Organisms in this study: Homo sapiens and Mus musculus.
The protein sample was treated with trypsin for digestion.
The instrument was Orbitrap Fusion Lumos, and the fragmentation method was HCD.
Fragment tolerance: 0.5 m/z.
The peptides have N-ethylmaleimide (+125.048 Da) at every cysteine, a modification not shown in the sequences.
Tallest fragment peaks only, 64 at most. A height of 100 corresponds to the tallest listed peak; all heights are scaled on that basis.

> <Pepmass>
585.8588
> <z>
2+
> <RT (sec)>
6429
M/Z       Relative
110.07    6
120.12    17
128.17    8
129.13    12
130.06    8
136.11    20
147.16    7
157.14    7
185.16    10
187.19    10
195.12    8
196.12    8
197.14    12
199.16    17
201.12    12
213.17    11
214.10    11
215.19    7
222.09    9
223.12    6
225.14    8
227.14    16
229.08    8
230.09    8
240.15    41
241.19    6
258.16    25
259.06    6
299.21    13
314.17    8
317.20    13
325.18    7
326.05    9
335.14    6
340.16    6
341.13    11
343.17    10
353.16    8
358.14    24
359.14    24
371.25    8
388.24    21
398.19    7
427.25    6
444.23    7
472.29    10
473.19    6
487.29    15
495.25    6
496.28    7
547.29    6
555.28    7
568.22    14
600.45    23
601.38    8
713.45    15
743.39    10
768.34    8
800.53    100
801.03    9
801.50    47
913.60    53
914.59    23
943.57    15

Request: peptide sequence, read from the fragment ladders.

Taking the precursor at m/z 585.8588 with its charge of 2+, we get a neutral mass of 1169.703 Da.

y series, C-terminal residue first, counted from water plus a proton (19.018):
y1 147.16: +128.14 = K/Q
y3 317.20: +170.04 = tentatively A + V, or G + L/I, order unknown
y4 388.24: +71.04 = A
y5 487.29: +99.05 = V
y6 600.45: +113.16 = L/I
y7 713.45: +113.00 = L/I
y8 800.53: +87.08 = S
y9 913.60: +113.07 = L/I
Step from the final y ion to the whole peptide (MH+): 257.11 = tentatively A + W, or E + K/Q, or R + T, order unknown

The b ions, taken from the N-terminus, build up from a proton (1.007):
b? 157.14: +156.13 = tentatively R, or G + V, order unknown
b? 258.16: +101.02 = T

These singly charged ions give only part of the sequence: (156.13 Da)TLSLLVA(170.04 Da)(K/Q). Mass does not tell L from I, so L stands for either.

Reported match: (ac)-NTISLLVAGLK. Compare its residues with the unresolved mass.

The gap of 156.13 is (ac)-N, calculated 156.053.
The gap of 170.04 is GL, calculated 170.106.
Total: 1169.702 Da calculated, 1169.703 Da from the precursor.

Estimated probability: 85%
What each peak is: y1-H2O or a1 at 129.13 | y1 at 147.16 | b1 at 157.14 | a2 at 230.09 | b2-H2O at 240.15 | b2 at 258.16 | y3-H2O at 299.21 | y3 at 317.20 | a3 at 343.17 | b3-H2O at 353.16 | y4 at 388.24 | y5 at 487.29 | y6 at 600.45 | y6 M+1 at 601.38 | y7 at 713.45 | y8 at 800.53 | y9 at 913.60 | y9 M+1 at 914.59